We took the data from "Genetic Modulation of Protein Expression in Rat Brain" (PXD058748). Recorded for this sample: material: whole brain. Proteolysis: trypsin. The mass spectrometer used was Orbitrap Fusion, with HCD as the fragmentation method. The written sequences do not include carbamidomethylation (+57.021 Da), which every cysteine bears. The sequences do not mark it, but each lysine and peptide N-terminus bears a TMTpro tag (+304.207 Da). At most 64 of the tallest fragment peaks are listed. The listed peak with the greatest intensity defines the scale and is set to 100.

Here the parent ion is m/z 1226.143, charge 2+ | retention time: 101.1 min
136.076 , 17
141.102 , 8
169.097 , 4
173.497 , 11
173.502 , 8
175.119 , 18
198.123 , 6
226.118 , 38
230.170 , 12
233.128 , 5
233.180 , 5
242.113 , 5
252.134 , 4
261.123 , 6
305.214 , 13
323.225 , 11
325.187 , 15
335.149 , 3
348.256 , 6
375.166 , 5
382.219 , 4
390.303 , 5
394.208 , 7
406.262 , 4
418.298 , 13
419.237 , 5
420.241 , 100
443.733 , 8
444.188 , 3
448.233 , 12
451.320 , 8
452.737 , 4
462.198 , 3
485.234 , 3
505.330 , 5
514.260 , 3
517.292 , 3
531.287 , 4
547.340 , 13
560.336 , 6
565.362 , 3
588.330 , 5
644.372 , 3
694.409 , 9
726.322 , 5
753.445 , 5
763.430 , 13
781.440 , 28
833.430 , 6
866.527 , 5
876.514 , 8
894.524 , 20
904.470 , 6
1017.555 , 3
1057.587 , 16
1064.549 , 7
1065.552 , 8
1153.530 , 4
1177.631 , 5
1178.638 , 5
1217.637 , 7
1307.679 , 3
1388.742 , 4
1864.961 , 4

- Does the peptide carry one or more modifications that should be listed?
  No, none to report.

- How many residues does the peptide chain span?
  19 amino acid residues.

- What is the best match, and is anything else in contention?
  1. DPASGTALQEISFWLNLER: firm, 99%

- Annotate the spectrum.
  175.119 y1 | 305.214 intact tag | 420.241 b1 | 485.234 internal PASGTA | 514.260 y4-NH3 | 517.292 b2 | 531.287 y4 | 560.336 a3 | 588.330 b3 | 644.372 y5 | 833.430 b6 | 904.470 b7 | 1017.555 b8 | 1064.549 y8 | 1065.552 y8 M+1 | 1177.631 y9 | 1178.638 y9 M+1 | 1217.637 p-NH3++

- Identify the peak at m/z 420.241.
  Ion: b1. m/z: 420.241. Corresponds to the first residue (D), charge 1+.

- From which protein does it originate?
  Cytoplasmic dynein 1 heavy chain 1 (Dync1h1, P38650), residues 263 to 281; it is shared, with other genes numbering 1.

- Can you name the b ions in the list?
  b1, b2, b3, b6, b7 and b8.